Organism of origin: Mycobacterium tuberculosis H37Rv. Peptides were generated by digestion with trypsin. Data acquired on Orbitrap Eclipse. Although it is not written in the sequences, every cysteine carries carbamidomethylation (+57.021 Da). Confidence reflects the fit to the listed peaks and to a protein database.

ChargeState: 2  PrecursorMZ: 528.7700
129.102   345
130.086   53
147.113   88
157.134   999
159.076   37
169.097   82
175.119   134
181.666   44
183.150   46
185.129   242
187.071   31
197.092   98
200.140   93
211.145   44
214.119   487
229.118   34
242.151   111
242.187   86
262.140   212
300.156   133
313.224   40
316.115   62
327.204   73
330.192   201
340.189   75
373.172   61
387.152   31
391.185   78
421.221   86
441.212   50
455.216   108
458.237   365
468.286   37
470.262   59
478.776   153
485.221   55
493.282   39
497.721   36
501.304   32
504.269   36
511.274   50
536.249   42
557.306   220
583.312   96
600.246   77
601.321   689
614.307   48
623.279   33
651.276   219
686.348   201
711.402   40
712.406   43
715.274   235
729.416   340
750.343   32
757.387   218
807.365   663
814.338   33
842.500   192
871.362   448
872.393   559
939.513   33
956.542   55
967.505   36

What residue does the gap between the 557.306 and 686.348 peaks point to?
The spacing comes out at 129.042. That corresponds to glutamate (E), residue mass 129.043.

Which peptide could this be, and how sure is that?
ALDAEVPADR, probability 99%

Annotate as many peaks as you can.
157.13 a2, 175.12 y1, 185.13 b2, 300.16 b3, 316.12 int DAE, 441.21 y4-NH3, 458.24 y4, 557.31 y5, 686.35 y6, 757.39 y7
Further peaks fit a co-eluting peptide: VNIKPLEDK (2+, m/z 528.31): 147.11 y1, 214.12 b2, 262.14 y2, 327.20 b3, 391.19 y3, 504.27 y4, 601.32 y5, 729.42 y6, 842.50 y7, 956.54 y8